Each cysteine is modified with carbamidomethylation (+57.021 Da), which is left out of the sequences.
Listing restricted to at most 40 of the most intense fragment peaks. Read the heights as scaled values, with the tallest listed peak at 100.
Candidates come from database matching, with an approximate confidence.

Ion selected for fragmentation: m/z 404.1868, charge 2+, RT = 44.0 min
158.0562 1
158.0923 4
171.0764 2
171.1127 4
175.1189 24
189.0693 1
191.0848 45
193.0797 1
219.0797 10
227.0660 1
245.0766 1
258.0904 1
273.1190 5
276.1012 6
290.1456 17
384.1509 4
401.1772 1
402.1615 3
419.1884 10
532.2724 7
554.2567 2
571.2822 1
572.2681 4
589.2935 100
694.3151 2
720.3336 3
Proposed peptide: SMGLEDR
Match confidence: high
Chemical formula: C31H54N10O13S
Theoretical neutral mass: 806.3593 Da
Mass error: -0.3 ppm
Protein's organism: Ruegeria pomeroyi
Matched peaks: 175.1189 is y1; 290.1456 is y2; 419.1884 is y3; 532.2724 is y4; 589.2935 is y5; 720.3336 is y6; 219.0797 is b2; 276.1012 is b3; 158.0923 is y1-NH3; 273.1190 is y2-NH3; 401.1772 is y3-H2O; 402.1615 is y3-NH3; 571.2822 is y5-H2O; 572.2681 is y5-NH3; 258.0904 is b3-H2O; 191.0848 is a2; 171.1127 is int(GL); 189.0693 is int(MG); 227.0660 is int(ED-H2O); 245.0766 is int(ED)

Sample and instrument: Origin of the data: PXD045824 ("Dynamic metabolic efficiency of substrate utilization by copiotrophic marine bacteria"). The study covers Alteromonas macleodii and Ruegeria pomeroyi DSS-3. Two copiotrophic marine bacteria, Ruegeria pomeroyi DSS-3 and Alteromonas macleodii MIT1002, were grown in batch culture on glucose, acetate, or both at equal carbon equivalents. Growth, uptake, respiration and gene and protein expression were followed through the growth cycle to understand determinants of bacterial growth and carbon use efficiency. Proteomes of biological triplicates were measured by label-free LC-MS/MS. The sample: strain: DSS-3; material: cells; medium: acetate. The protease here was trypsin. Spectra were acquired on Orbitrap Fusion.